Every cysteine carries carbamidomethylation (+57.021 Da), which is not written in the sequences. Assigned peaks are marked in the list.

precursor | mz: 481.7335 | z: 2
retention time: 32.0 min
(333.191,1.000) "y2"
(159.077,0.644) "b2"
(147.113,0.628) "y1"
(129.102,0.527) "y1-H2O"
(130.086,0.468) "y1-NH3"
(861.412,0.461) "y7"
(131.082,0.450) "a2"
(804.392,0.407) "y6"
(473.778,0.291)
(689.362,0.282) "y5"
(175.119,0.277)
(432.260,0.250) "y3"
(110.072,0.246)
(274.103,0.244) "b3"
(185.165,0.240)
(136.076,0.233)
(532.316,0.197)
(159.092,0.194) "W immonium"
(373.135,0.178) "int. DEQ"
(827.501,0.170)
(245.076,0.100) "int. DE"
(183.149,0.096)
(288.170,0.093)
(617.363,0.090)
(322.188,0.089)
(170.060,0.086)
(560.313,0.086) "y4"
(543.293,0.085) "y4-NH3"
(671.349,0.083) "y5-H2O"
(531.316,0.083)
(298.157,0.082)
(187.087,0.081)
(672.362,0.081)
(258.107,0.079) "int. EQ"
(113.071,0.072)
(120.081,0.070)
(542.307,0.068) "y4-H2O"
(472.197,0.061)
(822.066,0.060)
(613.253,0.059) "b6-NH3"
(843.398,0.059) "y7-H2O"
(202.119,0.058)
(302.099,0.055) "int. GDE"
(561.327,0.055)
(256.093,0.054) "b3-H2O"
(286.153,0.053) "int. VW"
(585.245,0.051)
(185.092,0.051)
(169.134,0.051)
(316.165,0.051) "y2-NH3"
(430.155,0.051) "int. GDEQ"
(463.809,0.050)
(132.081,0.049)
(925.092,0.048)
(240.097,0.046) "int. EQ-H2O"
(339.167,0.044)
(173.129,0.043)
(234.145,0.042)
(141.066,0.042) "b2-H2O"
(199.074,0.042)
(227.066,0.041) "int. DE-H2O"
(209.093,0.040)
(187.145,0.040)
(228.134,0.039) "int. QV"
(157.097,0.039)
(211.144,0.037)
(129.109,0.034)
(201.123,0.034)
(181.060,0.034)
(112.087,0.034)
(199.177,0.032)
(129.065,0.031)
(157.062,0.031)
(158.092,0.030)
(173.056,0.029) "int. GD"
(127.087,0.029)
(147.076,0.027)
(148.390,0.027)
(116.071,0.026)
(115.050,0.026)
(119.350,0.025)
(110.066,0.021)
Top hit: TGDEQVWK (confidence 0.99)
PTMs: none; Elemental formula: C42H63N11O15; Monoisotopic mass: 961.4505 Da; Precursor mass error: +2.0 ppm; Bonds covered: 7 of 7; Protein's organism: Homo sapiens; Neutral mass: 961.452 Da

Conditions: Sample origin: Homo sapiens. Fragmentation | HCD.